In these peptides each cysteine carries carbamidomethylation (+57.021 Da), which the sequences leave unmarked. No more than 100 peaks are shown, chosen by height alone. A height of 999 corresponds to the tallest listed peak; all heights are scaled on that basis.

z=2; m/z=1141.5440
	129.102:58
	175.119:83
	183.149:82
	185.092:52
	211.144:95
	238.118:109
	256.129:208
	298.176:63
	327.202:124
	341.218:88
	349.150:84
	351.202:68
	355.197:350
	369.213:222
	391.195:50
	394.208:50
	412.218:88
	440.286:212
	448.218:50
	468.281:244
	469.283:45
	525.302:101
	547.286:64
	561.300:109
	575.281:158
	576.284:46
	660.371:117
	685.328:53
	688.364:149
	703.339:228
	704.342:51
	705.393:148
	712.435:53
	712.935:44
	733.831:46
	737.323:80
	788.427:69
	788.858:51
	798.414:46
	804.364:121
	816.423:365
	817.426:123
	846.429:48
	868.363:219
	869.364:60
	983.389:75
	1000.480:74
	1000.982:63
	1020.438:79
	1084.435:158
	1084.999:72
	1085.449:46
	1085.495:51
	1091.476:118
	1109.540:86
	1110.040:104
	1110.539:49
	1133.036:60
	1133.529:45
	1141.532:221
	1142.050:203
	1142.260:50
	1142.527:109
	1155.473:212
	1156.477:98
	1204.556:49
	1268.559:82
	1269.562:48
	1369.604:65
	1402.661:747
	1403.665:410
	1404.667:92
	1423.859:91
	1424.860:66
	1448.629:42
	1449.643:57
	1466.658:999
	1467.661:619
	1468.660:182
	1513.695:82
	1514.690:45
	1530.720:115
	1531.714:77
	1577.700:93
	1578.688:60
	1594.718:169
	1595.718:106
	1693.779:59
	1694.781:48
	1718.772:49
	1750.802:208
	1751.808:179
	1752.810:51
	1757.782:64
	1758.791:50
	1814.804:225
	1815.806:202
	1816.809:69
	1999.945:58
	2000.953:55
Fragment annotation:
* 175.119 = y1
* 737.323 = y6
* 868.363 = y7
* 983.389 = y8
* 1084.435 = y9
* 1155.473 = y10
* 1268.559 = y11
* 1369.604 = y12
* 1466.658 = y13
* 733.831 = y13^2
* 1594.718 = y14
* 1757.782 = y15
* 1814.804 = y16
* 1084.999 = y20^2
* 211.144 = b2
* 298.176 = b3
* 369.213 = b4
* 468.281 = b5
* 525.302 = b6
* 688.364 = b7
* 816.423 = b8
* 804.364 = y7-64
* 1020.438 = y9-64
* 1091.476 = y10-64
* 1204.556 = y11-64
* 1402.661 = y13-64
* 1449.643 = y13-17
* 1530.720 = y14-64
* 1577.700 = y14-17
* 788.858 = y14-18^2
* 1693.779 = y15-64
* 1750.802 = y16-64
* 351.202 = b4-18
* 798.414 = b8-18
* 183.149 = a2
* 341.218 = a4
* 440.286 = a5
* 660.371 = a7
* 788.427 = a8
* 1109.540 = precursor-64^2
* 1133.036 = precursor-17^2
* 185.092 = internal-PS
* 238.118 = internal-PSA-18
* 256.129 = internal-PSA
* 349.150 = internal-GYQ
* 355.197 = internal-PSAV
* 391.195 = internal-AVGY
* 412.218 = internal-PSAVG
* 448.218 = internal-VGYQ
* 575.281 = internal-PSAVGY
* 469.283 = b5 M+1
* 576.284 = internal-PSAVGY M+1
* 817.426 = b8 M+1
* 869.364 = y7 M+1
* 1085.495 = y20^2 M+1
* 1110.040 = precursor-64^2 M+1
* 1110.539 = precursor-64^2 M+2
* 1133.529 = precursor-17^2 M+1
* 1156.477 = y10 M+1
* 1269.562 = y11 M+1
* 1403.665 = y13-64 M+1
* 1404.667 = y13-64 M+2
* 1467.661 = y13 M+1
* 1468.660 = y13 M+2
* 1531.714 = y14-64 M+1
* 1595.718 = y14 M+1
* 1694.781 = y15-64 M+1
* 1751.808 = y16-64 M+1
* 1752.810 = y16-64 M+2
* 1758.791 = y15 M+1
* 1815.806 = y16 M+1
* 1816.809 = y16 M+2
Best hit: IPSAVGYQPTLATDMGTM(+15.99)QER (secure, 99%)
Modifications: oxidation on M18; Molecular formula: C96H156N26O34S2; Mass error: +0.7 ppm; Intensity explained: 81%; Bond coverage: 16 of 20; Species: Homo sapiens; Precursor neutral mass: 2281.073 Da; Order not shown by the fragments: G16-E20

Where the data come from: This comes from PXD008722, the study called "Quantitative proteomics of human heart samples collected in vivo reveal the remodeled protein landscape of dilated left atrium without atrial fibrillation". The sample was prepared from Homo sapiens. Sample details: material: right atrium biopsy; clinical group: mitral valve regurgitation; fraction: 8. Digestion enzyme: trypsin. Fragmentation by HCD; spectra measured on Q Exactive.